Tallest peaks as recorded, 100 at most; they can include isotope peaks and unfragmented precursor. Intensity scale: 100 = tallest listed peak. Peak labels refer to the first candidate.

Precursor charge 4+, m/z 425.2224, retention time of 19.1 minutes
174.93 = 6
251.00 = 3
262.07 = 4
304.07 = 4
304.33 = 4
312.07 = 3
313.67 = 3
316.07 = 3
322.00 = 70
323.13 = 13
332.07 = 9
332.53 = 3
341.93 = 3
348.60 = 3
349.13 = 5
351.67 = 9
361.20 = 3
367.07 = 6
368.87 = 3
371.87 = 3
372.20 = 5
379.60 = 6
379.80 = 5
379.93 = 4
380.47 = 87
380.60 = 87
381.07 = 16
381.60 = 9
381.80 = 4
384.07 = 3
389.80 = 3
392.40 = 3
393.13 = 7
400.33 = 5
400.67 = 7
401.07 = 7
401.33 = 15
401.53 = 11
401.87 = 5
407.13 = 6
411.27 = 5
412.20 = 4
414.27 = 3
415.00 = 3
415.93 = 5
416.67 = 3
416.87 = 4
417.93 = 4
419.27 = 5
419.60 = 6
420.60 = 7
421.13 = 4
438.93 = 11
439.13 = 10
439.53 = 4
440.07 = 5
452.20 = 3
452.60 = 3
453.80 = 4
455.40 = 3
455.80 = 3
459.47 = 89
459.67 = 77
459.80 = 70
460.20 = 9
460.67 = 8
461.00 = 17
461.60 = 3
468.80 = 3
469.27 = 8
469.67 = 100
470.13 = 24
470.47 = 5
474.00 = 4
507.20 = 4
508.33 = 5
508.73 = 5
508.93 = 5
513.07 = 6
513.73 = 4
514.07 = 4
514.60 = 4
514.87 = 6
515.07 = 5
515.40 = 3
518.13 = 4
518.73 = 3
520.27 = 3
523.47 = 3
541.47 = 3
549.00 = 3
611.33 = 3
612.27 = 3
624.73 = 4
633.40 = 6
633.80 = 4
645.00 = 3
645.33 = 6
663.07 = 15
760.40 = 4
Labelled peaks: 322.00: y_2; 663.07: y_5; 332.07: y_5++; 760.40: y_6; 380.47: y_6++; 401.33: b_4++; 469.67: b_5++; 459.67: b_9+++
First choice: [TMTpro]-QPDRHPPEDFR (confidence 0.98)
Mods: a TMTpro tag on the N-terminus; Share of listed intensity explained: 35%; Bond coverage: 4 of 10; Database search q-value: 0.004; Observed mass: 1696.860 Da

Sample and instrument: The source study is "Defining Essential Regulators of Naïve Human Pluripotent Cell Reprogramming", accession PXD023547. The sample originates from Homo sapiens. Sample details: material: pluripotent stem cell chromatin; extract: anti-PCGF3+5 chromatin immunoprecipitation (RIME). Protease used: trypsin. Setup: Orbitrap Fusion Lumos, CID. Low-resolution MS/MS; allow 0.5 m/z on fragment masses.